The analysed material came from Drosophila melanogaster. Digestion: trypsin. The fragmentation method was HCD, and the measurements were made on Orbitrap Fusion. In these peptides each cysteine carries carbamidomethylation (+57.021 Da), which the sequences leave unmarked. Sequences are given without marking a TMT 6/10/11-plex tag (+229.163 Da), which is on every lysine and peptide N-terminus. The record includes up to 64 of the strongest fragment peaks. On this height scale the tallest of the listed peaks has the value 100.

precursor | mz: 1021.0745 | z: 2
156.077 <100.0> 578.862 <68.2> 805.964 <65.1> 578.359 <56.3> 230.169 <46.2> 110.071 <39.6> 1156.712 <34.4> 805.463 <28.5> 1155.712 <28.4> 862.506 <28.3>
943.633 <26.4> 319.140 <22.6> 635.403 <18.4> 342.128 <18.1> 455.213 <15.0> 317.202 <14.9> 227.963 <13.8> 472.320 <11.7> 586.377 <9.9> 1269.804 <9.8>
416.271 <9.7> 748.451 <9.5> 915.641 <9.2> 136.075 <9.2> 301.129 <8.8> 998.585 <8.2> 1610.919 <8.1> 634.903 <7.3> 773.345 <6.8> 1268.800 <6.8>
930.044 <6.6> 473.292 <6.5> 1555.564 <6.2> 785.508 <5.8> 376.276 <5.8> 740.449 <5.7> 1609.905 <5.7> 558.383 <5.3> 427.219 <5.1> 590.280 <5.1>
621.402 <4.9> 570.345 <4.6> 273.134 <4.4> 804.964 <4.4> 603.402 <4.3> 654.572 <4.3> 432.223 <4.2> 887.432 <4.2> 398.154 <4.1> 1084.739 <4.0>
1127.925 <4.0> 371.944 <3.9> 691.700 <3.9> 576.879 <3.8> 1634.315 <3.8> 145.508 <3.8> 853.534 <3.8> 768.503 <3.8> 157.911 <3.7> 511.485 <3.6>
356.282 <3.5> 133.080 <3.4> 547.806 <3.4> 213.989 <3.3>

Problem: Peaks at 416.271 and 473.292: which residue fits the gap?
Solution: Here the gap is 57.021, a match for glycine (G) with its residue mass of 57.021.

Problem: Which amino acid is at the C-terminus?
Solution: Histidine, written H.

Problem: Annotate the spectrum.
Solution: 156.077 -> y1; 578.862 -> b7++ M+1; 578.359 -> b7++; 230.169 -> tag ion; 110.071 -> imm(H); 1156.712 -> b7 M+1; 805.463 -> b11++; 1155.712 -> b7; 943.633 -> b5; 319.140 -> y2; 342.128 -> int PED; 455.213 -> int DIPE; 317.202 -> b1; 586.377 -> b4; 1269.804 -> b8 M+1; 416.271 -> b2; 915.641 -> a5; 136.075 -> imm(Y); 301.129 -> y2-H2O; 1610.919 -> b11 M+1; 634.903 -> b8++; 773.345 -> y6; 1268.800 -> b8; 473.292 -> b3; 1609.905 -> b11; 558.383 -> a4; 570.345 -> int KPD; 432.223 -> y3

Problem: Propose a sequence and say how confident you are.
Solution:
  SVGLKPDIPEDLYH, 99%